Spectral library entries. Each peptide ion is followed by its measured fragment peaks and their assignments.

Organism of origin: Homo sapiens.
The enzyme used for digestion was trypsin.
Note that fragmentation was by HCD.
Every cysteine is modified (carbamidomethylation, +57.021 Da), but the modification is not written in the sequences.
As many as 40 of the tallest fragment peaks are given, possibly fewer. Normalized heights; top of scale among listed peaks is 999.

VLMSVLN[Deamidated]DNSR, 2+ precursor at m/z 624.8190
129.10 133
136.08 99
147.11 112
169.13 198
175.12 99 y1
185.17 969 a2
187.11 62 internal-SV
191.09 56 internal-MS-28
201.07 106 internal-MS-18
213.16 719 b2
217.14 185 internal-LM-28
218.15 170
219.08 91 internal-MS
245.13 270 internal-LM
267.21 56
268.17 146
282.18 59
299.18 92
300.14 225 internal-MSV-18
314.16 89
318.15 82 internal-MSV
363.17 62
376.20 489 y3
381.21 278
381.25 106
408.20 182
413.22 118 b4-18
491.22 491 y4
512.26 58
605.27 73
606.25 526 y5
702.31 55 y6-17
718.35 69
719.34 999 y6
818.40 318 y7
887.43 73 y8-18
904.45 60
905.44 741 y8
1018.47 92 y9-18
1036.48 567 y9
Confidence: confident

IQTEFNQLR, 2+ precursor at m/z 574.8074
120.08 63 immonium F
129.10 66
131.12 128
136.08 118
147.11 22
157.13 75
175.12 149 y1
185.13 57
185.16 118
201.12 63
213.16 57
215.14 33
225.12 106 b2-17
229.12 57
242.15 212 b2
274.19 999
284.01 32
288.20 53 y2
313.02 25
315.16 23
464.95 68
500.25 22
500.75 26
509.26 125 y8-18^2
518.26 54 y8^2
530.30 98 y4
557.28 29
659.34 119
677.38 161 y5
758.30 68
806.42 110 y6
907.46 773 y7
921.36 87
935.48 33
964.49 63
965.48 68
1000.46 24
1018.50 66 y8-17
1035.52 74 y8
1036.37 43
Confidence: confident

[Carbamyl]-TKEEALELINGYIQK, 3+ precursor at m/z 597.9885
129.10 161 y1-18
130.09 109 y1-17
136.08 344 immonium Y
147.11 190 y1
154.05 89
173.13 999
175.12 85
189.09 198
199.18 120
201.12 204
217.08 104
225.10 99
257.16 98 y2-18
258.14 231 y2-17
273.16 89 b2
275.17 165 y2
335.14 211 internal-NGY
388.26 117 y3
404.21 98
448.22 97 internal-INGY
501.30 84
531.24 86 b4
602.28 158 b5
608.34 249 y5
671.89 86
698.33 94 b6-17
705.36 161 y6-17
715.36 88 b6
722.38 728 y6
775.49 97
786.93 210
809.37 82
826.39 111 b7-18
827.38 115 b7-17
835.47 285 y7
844.40 282 b7
913.54 181
914.53 95
948.54 122 y8
1026.63 82
Confidence: confident

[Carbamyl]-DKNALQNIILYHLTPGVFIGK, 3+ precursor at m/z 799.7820
120.08 286 immonium F
129.10 870 y1-18
130.09 160 y1-17
136.08 284 immonium Y
147.11 231 y1
186.12 161 y2-18
204.13 946 y2
208.11 122
226.12 447
243.11 139 internal-QN
244.13 333
251.15 141 internal-HL
254.15 250 internal-PGV
269.12 135 b2-18
287.13 165 b2
299.17 143 internal-NAL
317.22 468 y3
352.20 114 internal-HLT
356.19 218 internal-LQN
373.22 119
383.17 123 b3-18
384.15 191 b3-17
401.22 320 internal-PGVF
414.21 108 internal-LYH
455.19 126 b4-17
464.29 353 y4
469.28 154 internal-LQNI
472.21 136 b4
514.30 184 internal-PGVFI
534.81 120 y10^2
717.43 999 y7
753.50 175
818.48 508 y8
931.56 302 y9
940.47 108 b8
1068.62 350 y10
1130.59 110
1231.68 218 y11
1344.77 211 y12
1457.85 141 y13
Confidence: confident

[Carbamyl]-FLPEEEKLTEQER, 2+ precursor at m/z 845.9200
120.08 197 immonium F
129.10 91
136.08 44
147.11 38
163.09 301 a1
173.13 65
175.12 81 y1
191.08 418 b1
191.12 32
199.11 62 internal-PE-28
224.68 35
227.10 155 internal-PE
233.16 45
259.09 44 internal-EE
283.13 38
304.17 54 b2
356.14 85 internal-PEE
420.62 59
467.68 43
485.19 82 internal-PEEE
523.30 99
572.78 47 y9-17^2
580.59 59
598.15 51
613.29 65
662.30 229 y5
694.34 999 b11^2
716.37 289
750.88 159 y12^2
775.40 257 y6
829.46 225
837.40 75 prec-17^2
903.48 80 y7
1029.56 65
1032.53 56 y8
1162.59 71
1291.61 83
1387.67 535 b11
1460.50 68
1488.59 55
Confidence: confident